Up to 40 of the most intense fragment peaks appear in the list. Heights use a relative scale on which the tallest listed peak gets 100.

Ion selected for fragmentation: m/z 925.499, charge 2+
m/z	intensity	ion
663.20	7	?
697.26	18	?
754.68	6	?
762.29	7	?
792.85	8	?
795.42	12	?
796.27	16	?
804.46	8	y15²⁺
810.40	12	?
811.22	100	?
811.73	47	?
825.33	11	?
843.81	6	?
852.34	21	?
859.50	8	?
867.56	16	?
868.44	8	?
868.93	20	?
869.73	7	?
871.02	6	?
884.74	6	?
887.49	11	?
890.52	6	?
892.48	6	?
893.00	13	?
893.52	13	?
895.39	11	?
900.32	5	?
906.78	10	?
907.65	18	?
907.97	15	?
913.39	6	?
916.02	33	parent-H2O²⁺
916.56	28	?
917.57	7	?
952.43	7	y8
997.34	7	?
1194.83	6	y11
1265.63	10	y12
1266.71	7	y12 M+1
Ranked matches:
* ELKDVAGGKVNQAHLDR	0.90
PTMs: none | Theoretical neutral mass: 1848.9806 Da | Intensity explained: 13% | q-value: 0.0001 | Residues whose order the peaks leave open: E1-L2, K3-V5, G7-K9, V10-R17

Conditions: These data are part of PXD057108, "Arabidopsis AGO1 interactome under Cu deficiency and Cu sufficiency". The sample was prepared from Arabidopsis thaliana. Peptides were generated by digestion with trypsin. MS instrument: Orbitrap Fusion | fragmentation: CID. The fragment scans are low resolution (about ±0.5 m/z).